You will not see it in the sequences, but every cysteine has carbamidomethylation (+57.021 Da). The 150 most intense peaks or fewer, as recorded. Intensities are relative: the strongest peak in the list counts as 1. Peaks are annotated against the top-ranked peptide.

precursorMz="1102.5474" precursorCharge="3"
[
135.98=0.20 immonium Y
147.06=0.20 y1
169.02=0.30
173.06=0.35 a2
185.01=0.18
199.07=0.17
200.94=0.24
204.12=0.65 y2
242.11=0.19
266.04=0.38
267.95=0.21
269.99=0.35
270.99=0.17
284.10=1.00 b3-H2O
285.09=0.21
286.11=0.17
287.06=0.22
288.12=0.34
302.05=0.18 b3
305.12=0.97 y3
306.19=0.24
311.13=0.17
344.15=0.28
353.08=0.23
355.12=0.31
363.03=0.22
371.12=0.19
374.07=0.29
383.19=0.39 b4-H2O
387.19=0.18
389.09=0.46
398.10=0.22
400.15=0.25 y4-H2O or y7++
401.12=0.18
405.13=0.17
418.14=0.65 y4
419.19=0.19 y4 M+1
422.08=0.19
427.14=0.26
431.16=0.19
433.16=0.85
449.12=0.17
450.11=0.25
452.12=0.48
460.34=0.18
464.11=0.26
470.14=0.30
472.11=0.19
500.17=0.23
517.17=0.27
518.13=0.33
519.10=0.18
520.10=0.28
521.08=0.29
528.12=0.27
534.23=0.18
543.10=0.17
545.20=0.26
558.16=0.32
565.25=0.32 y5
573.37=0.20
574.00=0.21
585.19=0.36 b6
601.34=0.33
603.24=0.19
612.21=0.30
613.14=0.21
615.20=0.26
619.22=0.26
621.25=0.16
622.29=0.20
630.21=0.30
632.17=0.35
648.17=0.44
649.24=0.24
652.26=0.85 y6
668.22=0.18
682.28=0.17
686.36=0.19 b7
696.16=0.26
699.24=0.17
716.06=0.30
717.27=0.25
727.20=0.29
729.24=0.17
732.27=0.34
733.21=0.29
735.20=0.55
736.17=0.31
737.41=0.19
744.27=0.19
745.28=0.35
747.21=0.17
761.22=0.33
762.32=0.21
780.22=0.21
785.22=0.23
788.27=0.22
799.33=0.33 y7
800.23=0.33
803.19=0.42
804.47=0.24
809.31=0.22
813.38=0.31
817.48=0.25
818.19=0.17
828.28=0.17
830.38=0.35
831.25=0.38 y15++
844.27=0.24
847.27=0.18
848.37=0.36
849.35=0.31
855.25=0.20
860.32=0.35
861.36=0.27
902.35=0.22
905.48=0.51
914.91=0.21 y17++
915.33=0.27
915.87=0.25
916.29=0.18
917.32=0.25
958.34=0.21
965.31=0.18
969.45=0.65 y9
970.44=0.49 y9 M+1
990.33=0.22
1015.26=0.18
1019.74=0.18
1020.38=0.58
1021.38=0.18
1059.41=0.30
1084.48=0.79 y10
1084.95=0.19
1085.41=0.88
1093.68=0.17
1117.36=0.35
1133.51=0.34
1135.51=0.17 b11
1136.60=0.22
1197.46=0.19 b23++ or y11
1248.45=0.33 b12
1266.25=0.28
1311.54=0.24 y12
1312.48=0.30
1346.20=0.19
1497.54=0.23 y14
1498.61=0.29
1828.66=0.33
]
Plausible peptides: {"VTTVSPTYASQIQTPAYGENLDGLM[Oxidation]SFITGK": "99%"}
Mods: oxidation on M25; Formula: C146H229N35O50S; Precursor mass error: +0.9 ppm; Bonds covered: 18 of 30

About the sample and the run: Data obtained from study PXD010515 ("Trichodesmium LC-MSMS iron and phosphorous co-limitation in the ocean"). Organism(s): Trichodesmium erythraeum IMS101. Recorded for this sample: strain: IMS101. The proteins had been digested by trypsin. Instrument = Orbitrap Fusion. Fragment masses are of low resolution, good to about 0.5 m/z.